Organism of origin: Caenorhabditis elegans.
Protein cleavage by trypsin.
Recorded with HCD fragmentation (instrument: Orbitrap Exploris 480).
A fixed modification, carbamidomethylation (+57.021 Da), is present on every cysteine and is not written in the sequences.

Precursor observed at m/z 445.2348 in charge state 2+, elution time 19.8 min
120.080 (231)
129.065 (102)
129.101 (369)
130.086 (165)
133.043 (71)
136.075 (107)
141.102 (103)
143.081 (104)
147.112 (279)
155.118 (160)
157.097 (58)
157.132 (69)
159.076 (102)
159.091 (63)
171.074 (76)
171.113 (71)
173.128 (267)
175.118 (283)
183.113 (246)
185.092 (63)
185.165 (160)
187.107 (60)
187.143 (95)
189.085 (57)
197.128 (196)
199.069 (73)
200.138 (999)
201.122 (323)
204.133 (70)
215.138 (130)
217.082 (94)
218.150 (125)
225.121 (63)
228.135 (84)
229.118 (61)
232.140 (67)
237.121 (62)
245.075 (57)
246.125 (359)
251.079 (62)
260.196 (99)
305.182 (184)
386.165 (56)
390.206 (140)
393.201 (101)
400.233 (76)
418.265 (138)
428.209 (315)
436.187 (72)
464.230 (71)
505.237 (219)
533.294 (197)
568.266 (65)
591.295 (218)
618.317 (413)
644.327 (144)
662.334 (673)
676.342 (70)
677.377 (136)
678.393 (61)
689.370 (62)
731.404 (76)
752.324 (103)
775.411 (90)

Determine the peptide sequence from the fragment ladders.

The precursor appears at m/z 445.2348 with charge 2+; its neutral mass is 888.455 Da.

y series, reading in from the C-terminus, initial value water plus a proton (19.018):
y1 147.112: +128.094 = K
y2 218.150: +71.038 = A
y3 305.182: +87.032 = S
y4 418.265: +113.083 = L/I
y5 533.294: +115.029 = D
y6 662.334: +129.040 = E
y7 775.411: +113.077 = L/I
Intact peptide (MH+) less the final y ion: 114.05 = N

The matching sequence is NIEDLSAK, which has a calculated mass of 888.455 Da. Telling L from I takes more than these masses.

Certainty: very high
Marked peaks:
129.101: y1-H2O
130.086: y1-NH3
147.112: y1
200.138: a2
201.122: y2-NH3
218.150: y2
228.135: b2
305.182: y3
418.265: y4
533.294: y5
568.266: b5-NH3
644.327: y6-H2O
662.334: y6
775.411: y7